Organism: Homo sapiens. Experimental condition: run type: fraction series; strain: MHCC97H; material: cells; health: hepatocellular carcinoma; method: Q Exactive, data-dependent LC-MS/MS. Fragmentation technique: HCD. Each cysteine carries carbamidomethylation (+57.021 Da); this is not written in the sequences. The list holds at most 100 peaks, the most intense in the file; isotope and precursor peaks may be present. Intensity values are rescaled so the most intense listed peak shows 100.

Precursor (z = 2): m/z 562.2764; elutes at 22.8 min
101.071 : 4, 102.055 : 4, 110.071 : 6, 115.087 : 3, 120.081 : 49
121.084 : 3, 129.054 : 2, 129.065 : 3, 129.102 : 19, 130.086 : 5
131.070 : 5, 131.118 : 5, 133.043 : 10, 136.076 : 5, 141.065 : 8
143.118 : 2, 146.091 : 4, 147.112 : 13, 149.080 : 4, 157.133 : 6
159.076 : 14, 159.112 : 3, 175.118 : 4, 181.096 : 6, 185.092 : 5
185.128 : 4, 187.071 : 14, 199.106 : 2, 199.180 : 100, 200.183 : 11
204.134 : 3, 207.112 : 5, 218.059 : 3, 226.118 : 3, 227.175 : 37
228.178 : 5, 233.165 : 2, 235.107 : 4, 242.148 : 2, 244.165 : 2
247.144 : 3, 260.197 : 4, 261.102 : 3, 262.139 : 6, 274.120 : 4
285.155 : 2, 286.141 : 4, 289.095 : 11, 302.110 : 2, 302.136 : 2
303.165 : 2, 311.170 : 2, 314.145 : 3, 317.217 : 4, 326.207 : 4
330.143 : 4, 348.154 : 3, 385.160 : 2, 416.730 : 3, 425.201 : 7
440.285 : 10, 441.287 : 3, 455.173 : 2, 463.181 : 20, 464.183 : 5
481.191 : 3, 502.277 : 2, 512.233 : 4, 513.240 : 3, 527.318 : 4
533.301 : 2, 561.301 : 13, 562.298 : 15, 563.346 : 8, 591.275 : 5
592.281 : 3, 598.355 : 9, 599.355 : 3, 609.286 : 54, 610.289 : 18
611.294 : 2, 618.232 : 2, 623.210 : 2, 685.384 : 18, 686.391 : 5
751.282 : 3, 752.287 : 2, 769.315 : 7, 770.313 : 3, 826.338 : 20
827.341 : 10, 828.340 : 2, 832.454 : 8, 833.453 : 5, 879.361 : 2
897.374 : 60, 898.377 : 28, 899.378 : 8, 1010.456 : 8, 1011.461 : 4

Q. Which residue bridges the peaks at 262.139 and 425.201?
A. Observed difference: 163.062. Matching residue: tyrosine (Y). Residue mass: 163.063.

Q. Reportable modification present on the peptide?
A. Modifications to report: none.

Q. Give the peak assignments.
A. 147.112: y1; 262.139: y2; 425.201: y3; 512.233: y4; 609.286: y5; 769.315: y6; 385.160: y6^2+; 826.338: y7; 897.374: y8; 1010.456: y9; 227.175: b2; 129.102: y1-18; 130.086: y1-17; 591.275: y5-18; 879.361: y8-18; 199.180: a2; 101.071: AG-28 internal; 129.065: AG internal; 157.133: LA-28 internal; 185.092: PS internal; 185.128: LA internal; 218.059: GC internal; 242.148: LAG internal; 289.095: AGC internal; 330.143: PSY-18 internal; 348.154: PSY internal; 463.181: PSYD internal; 133.043: immonium C(cam); 136.076: immonium Y; 200.183: a2 isotope; 228.178: b2 isotope; 464.183: PSYD internal isotope; 513.240: y4 isotope; 592.281: y5-18 isotope; 610.289: y5 isotope; 611.294: y5 2nd isotope; 770.313: y6 isotope; 827.341: y7 isotope; 828.340: y7 2nd isotope; 898.377: y8 isotope; 899.378: y8 2nd isotope; 1011.461: y9 isotope

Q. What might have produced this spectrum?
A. LLAGCPSYDK (confidence 99%)